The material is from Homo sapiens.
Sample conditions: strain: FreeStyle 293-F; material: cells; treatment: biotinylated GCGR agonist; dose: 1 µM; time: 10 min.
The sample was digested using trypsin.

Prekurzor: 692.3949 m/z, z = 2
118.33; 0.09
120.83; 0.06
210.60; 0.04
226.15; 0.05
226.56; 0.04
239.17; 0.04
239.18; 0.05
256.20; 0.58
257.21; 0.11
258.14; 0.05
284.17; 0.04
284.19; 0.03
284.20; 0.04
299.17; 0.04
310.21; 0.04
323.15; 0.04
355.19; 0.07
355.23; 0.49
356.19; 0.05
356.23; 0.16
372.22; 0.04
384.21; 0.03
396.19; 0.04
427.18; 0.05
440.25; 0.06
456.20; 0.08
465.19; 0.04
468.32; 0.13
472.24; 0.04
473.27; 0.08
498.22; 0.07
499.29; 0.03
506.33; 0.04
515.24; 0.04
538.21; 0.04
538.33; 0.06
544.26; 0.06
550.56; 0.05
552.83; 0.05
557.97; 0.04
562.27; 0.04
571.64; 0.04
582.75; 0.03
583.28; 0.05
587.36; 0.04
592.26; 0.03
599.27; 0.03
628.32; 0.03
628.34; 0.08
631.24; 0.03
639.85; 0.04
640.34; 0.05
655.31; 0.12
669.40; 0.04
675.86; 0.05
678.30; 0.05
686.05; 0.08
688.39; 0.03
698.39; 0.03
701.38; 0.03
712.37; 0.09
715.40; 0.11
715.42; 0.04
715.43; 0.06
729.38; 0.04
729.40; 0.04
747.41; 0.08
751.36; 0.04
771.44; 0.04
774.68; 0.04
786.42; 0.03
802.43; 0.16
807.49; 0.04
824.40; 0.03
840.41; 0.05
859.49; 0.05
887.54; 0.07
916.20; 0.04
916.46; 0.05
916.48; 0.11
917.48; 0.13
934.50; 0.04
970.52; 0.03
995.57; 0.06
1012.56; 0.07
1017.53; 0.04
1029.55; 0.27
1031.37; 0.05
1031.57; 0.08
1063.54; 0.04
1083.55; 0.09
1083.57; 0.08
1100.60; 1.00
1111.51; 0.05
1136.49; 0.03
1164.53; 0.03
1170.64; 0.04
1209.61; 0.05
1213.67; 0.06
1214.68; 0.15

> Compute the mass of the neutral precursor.
First m/z − 1.00728, then × 2: 1382.775 Da.

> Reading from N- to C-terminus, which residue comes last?
Lysine, symbol K.

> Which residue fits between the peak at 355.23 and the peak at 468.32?
That is a gap of 113.09, so it matches leucine or isoleucine (L/I) (residue mass 113.08).

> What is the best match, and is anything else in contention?
[Carbamidomethyl]-IIAINSELTQPK
Est. probability: 90%

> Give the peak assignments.
m/z 226.15: y2-H2O
m/z 256.20: a2
m/z 284.19: b2
m/z 355.19: y3-NH3
m/z 355.23: b3
m/z 440.25: internal-LTQP
m/z 468.32: b4
m/z 473.27: y4
m/z 669.40: b6
m/z 715.40: y6
m/z 802.43: y7
m/z 916.48: y8
m/z 1012.56: b9
m/z 1029.55: y9
m/z 1083.57: y10-NH3
m/z 1100.60: y10
m/z 1213.67: y11